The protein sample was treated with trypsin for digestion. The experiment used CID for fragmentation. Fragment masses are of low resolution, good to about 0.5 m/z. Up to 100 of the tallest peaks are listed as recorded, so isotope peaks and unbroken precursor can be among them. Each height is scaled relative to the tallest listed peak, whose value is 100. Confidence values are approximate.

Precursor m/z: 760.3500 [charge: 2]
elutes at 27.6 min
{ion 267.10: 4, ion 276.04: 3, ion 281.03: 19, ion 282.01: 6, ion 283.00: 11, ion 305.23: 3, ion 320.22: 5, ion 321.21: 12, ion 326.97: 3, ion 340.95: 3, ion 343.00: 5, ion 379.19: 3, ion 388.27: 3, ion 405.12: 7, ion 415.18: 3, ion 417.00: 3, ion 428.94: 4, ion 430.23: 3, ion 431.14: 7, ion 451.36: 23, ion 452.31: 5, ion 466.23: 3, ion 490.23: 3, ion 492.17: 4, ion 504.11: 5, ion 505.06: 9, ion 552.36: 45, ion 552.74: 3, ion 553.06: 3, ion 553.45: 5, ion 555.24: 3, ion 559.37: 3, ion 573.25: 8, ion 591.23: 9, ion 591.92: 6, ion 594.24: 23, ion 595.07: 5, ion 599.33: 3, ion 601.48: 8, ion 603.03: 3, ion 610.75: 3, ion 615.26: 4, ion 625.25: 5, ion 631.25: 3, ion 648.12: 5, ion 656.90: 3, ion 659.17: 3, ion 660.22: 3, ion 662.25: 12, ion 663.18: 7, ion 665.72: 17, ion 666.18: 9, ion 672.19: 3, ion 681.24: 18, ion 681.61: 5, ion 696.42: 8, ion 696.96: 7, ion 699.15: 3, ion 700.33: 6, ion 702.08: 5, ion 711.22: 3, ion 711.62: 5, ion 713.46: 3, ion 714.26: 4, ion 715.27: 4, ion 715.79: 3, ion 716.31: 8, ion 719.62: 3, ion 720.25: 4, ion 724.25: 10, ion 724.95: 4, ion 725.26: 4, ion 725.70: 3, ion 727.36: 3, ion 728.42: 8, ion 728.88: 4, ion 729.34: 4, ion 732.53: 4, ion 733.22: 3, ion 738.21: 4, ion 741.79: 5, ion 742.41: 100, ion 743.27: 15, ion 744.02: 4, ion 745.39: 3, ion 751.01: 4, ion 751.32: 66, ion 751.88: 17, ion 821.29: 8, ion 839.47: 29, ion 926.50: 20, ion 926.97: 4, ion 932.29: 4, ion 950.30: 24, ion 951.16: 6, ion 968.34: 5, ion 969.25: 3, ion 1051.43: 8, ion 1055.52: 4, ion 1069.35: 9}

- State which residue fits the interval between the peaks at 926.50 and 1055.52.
  A gap of 129.02 fits glutamate (E), residue mass 129.04.

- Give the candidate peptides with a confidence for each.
  * [+42.0106]-M[+15.9949]M[+15.9949]QESGTETK[+304.2071]: very strong

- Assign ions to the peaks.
  y1 at 451.36 | y2 at 552.36 | y5 at 839.47 | y6 at 926.50 | y7 at 1055.52 | y9++ at 665.72 | b4 at 594.24 | b5 at 681.24 | b6 at 738.21 | b8 at 968.34 | b9 at 1069.35 | b6-H2O at 720.25 | b7-H2O at 821.29 | b8-H2O at 950.30 | b9-H2O at 1051.43 | precursor-H2O++ at 751.32 | y1 13C at 452.31 | b4 13C at 595.07 | b8-H2O 13C at 951.16 | b8 13C at 969.25

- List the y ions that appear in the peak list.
  y1, y2, y5, y6, y7 and y9.